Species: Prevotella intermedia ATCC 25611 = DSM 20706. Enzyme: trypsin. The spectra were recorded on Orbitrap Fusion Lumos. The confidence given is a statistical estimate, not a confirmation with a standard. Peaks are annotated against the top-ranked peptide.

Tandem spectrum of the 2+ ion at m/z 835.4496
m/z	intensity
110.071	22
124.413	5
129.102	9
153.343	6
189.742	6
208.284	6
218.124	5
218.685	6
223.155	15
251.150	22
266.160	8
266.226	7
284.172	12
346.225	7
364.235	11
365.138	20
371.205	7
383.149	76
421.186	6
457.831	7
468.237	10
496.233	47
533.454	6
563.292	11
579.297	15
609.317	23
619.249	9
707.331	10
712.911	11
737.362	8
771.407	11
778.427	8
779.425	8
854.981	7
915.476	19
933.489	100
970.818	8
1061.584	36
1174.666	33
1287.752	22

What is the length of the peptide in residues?
It contains 15 residues.

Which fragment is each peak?
284.172 (y2) | 371.205 (y3) | 579.297 (y5) | 737.362 (y7) | 933.489 (y9) | 1061.584 (y10) | 1174.666 (y11) | 1287.752 (y12) | 712.911 (y13++) | 778.427 (y14++) | 383.149 (b3) | 496.233 (b4) | 609.317 (b5) | 129.102 (y1-H2O) | 266.160 (y2-H2O) | 915.476 (y9-H2O) | 365.138 (b3-H2O) | 468.237 (a4) | 223.155 (int. HL-CO) | 251.150 (int. HL) | 364.235 (int. HLL) | 563.292 (int. PVSAHA) | 110.071 (imm. H)

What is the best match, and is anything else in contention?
{"NMHLLKPVSAHASHK": 0.99}

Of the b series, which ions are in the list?
b3, b4 and b5.